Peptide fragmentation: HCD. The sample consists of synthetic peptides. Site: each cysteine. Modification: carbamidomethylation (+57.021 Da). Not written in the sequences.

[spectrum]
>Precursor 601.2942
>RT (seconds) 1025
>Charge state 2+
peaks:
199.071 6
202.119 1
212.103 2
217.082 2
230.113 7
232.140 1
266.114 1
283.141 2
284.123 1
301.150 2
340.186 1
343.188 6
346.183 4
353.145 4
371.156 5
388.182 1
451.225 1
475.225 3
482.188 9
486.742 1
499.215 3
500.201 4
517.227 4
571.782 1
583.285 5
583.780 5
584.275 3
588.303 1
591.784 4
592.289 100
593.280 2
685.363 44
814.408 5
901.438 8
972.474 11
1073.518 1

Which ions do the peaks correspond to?
232.140,y2 +GR
346.183,y3 +N
475.225,y4 +E
588.303,y5 +L
685.363,y6 +P
343.188,y6(2+)
814.408,y7 +E
901.438,y8 +S
451.225,y8(2+)
972.474,y9 +A
486.742,y9(2+)
1073.518,y10 +T
230.113,b2 +QT
301.150,b3 +A
388.182,b4 +S
517.227,b5 +E
212.103,b2-18
283.141,b3-18
284.123,b3-17
371.156,b4-17
499.215,b5-18
500.201,b5-17
202.119,a2
592.289,parent-18(2+)
199.071,internal-SE-18
217.082,internal-SE
340.186,internal-EPL

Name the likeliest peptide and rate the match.
1) QTASEPLENGR, 99%

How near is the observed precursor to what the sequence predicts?
Calc. m/z 601.2940, error +0.3 ppm.

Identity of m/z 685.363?
The peak at m/z 685.363 is the ion y6, which here means the last 6 residues (PLENGR), charge 1+.

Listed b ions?
b2, b3, b4 and b5.